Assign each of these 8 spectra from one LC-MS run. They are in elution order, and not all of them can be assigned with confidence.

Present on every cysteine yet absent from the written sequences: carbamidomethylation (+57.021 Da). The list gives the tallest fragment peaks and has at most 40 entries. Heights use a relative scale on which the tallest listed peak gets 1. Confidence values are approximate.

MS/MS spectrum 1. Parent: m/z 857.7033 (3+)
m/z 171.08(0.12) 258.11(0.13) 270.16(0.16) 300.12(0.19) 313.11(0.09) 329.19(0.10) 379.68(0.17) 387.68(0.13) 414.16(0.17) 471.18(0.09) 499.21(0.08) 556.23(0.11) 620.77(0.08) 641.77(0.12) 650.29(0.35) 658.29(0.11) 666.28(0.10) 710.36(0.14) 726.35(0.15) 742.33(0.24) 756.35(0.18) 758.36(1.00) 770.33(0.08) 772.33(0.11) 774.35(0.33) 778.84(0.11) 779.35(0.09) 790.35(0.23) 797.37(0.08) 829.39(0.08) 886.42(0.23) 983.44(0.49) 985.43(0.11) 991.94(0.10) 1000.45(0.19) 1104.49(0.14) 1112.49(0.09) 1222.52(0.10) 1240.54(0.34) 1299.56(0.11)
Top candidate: no reliable match

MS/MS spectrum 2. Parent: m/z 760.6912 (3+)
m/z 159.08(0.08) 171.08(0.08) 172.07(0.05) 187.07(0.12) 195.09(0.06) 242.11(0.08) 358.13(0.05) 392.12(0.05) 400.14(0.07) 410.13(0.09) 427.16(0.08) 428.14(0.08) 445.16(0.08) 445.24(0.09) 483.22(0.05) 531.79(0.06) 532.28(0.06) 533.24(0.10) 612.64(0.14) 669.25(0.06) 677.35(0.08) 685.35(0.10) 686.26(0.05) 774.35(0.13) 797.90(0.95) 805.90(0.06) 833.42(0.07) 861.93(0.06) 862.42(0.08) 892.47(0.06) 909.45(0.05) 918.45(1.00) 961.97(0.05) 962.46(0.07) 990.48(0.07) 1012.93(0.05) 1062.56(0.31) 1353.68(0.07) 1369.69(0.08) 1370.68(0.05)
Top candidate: GENGSP[Oxidation]GAP[Oxidation]GAPGHP[Oxidation]GPPGPVGPSGK 0.25; GENGSP[Oxidation]GAPGAP[Oxidation]GHP[Oxidation]GPPGPVGPSGK 0.10
Too few site-determining ions to place the modification firmly.
Peak identities for the first candidate:
918.45,y21(2+)
797.90,y18(2+)
1062.56,y12
187.07,b2
533.24,P[Oxidation]GAPGH internal
445.24,y5
428.14,b5-NH3
445.16,b5
242.11,P[Oxidation]GA internal
677.35,y15(2+)
427.16,b5-H2O
159.08,a2
171.08,P[Oxidation]G internal
862.42,y20(2+) 13C
962.46,y22(2+) 13C
833.42,y19(2+)
990.48,y23(2+)
1353.68,y15
669.25,b8-NH3
861.93,y20(2+)
195.09,GH internal
531.79,y12(2+)
892.47,y10
172.07,NG internal
909.45,y21-H2O(2+)
483.22,P[Oxidation]GAP[Oxidation]GA internal
686.26,b8
358.13,b4
961.97,y22(2+)

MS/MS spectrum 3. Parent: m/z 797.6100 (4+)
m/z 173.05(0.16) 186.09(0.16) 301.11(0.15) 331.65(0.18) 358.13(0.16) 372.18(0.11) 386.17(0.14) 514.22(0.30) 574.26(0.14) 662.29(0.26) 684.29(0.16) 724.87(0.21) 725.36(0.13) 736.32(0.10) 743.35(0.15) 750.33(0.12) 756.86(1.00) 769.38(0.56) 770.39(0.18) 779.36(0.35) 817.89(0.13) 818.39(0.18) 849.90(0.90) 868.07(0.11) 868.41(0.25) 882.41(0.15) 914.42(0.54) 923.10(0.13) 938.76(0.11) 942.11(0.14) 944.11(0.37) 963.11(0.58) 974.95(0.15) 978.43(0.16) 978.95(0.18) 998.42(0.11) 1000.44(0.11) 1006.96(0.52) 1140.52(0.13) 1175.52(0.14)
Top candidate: GDQGPMGHQGPIGQEGEPGRP[Oxidation]GSP[Oxidation]GLP[Oxidation]GM[Oxidation]P[Oxidation]GR 0.10; GDQGPMGHQGPIGQEGEP[Oxidation]GRPGSP[Oxidation]GLP[Oxidation]GM[Oxidation]P[Oxidation]GR 0.10; GDQGPMGHQGPIGQEGEP[Oxidation]GRP[Oxidation]GSPGLP[Oxidation]GM[Oxidation]P[Oxidation]GR 0.10
Too few site-determining ions to place the modification firmly.
Peak identities for the first candidate:
756.86,y15(2+)
849.90,y17(2+)
963.11,y29(3+)
914.42,y18(2+)
1006.96,y20(2+)
944.11,y28(3+)
662.29,y6
868.41,y26(3+) 13C
724.87,y15-CH4SO(2+)
331.65,y6(2+)
818.39,y17-CH4SO(2+) 13C
173.05,b2
358.13,b4
186.09,QG internal
978.43,y19(2+)
882.41,y18-CH4SO(2+)
301.11,b3
1175.52,b12
817.89,y17-CH4SO(2+)
1140.52,y23(2+)
868.07,y26(3+)
736.32,b15-H2O(2+)

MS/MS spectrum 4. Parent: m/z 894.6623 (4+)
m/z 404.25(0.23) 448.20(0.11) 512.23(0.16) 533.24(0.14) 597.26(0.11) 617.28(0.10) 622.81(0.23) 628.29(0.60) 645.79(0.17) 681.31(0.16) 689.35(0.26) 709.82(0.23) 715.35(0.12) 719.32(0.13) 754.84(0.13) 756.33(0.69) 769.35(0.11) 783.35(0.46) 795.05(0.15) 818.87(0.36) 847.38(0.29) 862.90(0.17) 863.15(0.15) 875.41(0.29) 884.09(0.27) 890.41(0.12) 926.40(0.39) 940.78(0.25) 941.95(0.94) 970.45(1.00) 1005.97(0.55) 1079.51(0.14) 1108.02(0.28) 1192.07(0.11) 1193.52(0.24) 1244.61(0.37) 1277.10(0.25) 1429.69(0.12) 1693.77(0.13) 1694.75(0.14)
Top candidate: GAP[Oxidation]GDRGEP[Oxidation]GPP[Oxidation]GPAGFAGPP[Oxidation]GADGQP[Oxidation]GAKGEP[Oxidation]GDTGVK 0.30
Peak identities:
970.45,y21(2+)
941.95,y20(2+)
756.33,b8
628.29,y20(3+)
1005.97,y22(2+)
783.35,b17(2+)
926.40,b10
1244.61,y13
818.87,b18(2+)
847.38,b19(2+)
875.41,y9
1108.02,y24(2+)
884.09,y29(3+)
689.35,y7
1277.10,y28(2+)
940.78,y31(3+)
1193.52,b13
709.82,b16(2+)
622.81,y13(2+)
404.25,y4
645.79,b14(2+)
512.23,b11(2+)
681.31,b15(2+)
795.05,y26(3+)
1079.51,y23(2+)
1693.77,b19
715.35,y15(2+)
1429.69,y15
890.41,precursor-NH3(4+)
1192.07,y26(2+)
597.26,b13(2+)

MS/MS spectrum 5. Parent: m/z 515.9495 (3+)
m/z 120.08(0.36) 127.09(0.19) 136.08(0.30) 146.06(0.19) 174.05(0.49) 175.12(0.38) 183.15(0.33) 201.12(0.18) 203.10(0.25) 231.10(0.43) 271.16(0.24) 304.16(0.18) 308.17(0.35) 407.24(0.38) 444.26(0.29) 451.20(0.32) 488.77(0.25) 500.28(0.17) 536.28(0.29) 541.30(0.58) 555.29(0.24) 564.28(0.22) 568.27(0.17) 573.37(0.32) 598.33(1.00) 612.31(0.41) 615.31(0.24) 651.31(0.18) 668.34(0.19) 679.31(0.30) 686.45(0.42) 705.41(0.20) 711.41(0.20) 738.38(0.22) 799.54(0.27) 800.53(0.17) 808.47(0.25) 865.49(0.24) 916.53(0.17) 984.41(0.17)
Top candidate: EGNPGLLGPIGPP[Oxidation]GVR 0.70
Peak identities:
598.33,y6
541.30,y5
175.12,y1
444.26,y4
808.47,y8
271.16,y5(2+)
865.49,y9
738.38,b8
711.41,y7
568.27,b6

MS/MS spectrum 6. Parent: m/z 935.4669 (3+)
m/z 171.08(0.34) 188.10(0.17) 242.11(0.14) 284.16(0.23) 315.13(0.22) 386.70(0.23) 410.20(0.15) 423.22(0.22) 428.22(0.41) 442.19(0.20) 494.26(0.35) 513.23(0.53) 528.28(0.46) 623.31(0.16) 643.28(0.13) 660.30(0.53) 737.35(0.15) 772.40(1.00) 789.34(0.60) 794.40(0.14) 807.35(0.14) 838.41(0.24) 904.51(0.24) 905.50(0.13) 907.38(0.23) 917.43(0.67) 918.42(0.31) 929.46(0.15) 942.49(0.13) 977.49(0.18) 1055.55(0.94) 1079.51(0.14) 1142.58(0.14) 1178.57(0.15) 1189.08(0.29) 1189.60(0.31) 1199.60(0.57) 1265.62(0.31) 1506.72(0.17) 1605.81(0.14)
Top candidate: GSP[Oxidation]GLP[Oxidation]GPVGPP[Oxidation]GFP[Oxidation]GAVGSP[Oxidation]GLP[Oxidation]GLQGER 0.35
Peak identities:
772.40,y7
1055.55,y10
1199.60,y12
528.28,y10(2+)
428.22,b5
171.08,P[Oxidation]G internal
1265.62,b14
1189.08,y25(2+)
284.16,P[Oxidation]GL internal
386.70,y7(2+)
315.13,b4
977.49,y20(2+)
1506.72,b17
410.20,b5-H2O
929.46,precursor-H2O(3+)
242.11,P[Oxidation]GA internal
794.40,b9
1142.58,y11
1605.81,b18
942.49,y9

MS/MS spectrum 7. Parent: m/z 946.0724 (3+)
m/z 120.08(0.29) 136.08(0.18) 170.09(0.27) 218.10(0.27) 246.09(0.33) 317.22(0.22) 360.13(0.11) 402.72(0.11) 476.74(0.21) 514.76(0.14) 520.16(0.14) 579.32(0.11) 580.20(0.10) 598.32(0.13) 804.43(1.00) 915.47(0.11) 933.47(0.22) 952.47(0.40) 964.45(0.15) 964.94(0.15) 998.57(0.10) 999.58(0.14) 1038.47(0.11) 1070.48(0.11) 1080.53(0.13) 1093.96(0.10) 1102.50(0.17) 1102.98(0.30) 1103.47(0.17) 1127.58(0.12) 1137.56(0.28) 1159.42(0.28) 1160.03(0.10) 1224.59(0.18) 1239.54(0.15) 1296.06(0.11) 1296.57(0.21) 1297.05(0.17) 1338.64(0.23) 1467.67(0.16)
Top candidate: NMNCIEM[Oxidation]GGNPLENSGFEPGAFDGLK with a sodium ion in place of a proton (+21.982 Da) (unlocalised) 0.85; NMNCIEMGGNP[Oxidation]LENSGFEPGAFDGLK + a sodium ion in place of a proton (+21.982 Da) (site open) 0.05
Too few site-determining ions to place the modification firmly.
Taxon: Rattus norvegicus
Peak identities for the first candidate:
804.43,y8
246.09,b2
120.08,F immonium
1137.56,y11
218.10,a2
1338.64,y13
933.47,y9
317.22,y3
1296.57,y24(2+) 13C
1224.59,y12
1102.50,y21(2+)
1467.67,y14
520.16,b4
1080.53,y10
402.72,y8(2+)
1296.06,y24(2+)
360.13,b3
915.47,y9-H2O
1070.48,y21-CH4SO(2+)
579.32,y5
1093.96,y21-NH3(2+)

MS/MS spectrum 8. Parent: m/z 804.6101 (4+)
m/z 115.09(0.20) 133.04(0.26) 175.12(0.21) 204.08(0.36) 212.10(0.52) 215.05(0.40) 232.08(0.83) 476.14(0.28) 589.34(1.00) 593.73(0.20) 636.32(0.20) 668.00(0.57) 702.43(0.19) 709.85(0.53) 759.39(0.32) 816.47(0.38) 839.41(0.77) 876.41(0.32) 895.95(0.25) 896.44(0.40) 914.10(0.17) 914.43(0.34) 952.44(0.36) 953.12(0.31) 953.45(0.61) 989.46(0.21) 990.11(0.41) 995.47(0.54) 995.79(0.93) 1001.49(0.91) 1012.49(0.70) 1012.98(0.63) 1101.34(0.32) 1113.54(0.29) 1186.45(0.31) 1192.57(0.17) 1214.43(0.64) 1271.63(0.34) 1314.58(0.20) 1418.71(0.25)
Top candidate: ACEDINECSLPNICVFGTCHNLPGLFR with a sodium ion in place of a proton (+21.982 Da) (unlocalised) 0.90
Taxon: Rattus norvegicus
Peak identities:
589.34,y5
1001.49,y17(2+)
232.08,b2
839.41,y14(2+)
1214.43,b10
668.00,y17(3+)
709.85,y12(2+)
212.10,PN internal
816.47,y7
952.44,y24(3+)
204.08,a2
1271.63,y11
914.43,y23(3+) 13C
1101.34,b9
876.41,y22(3+)
759.39,y13(2+)
1186.45,a10
476.14,b4
133.04,C(cam) immonium
895.95,y15(2+)
1418.71,y12
175.12,y1
636.32,y11(2+)
702.43,y6
914.10,y23(3+)

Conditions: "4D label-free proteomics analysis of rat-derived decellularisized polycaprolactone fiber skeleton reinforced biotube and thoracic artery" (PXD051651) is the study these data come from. Biological source: Rattus norvegicus. Recorded for this sample: material: decellularized polycaprolactone fiber reinforced biotube. Digestion was done with trypsin. Instrument: Orbitrap Fusion, HCD.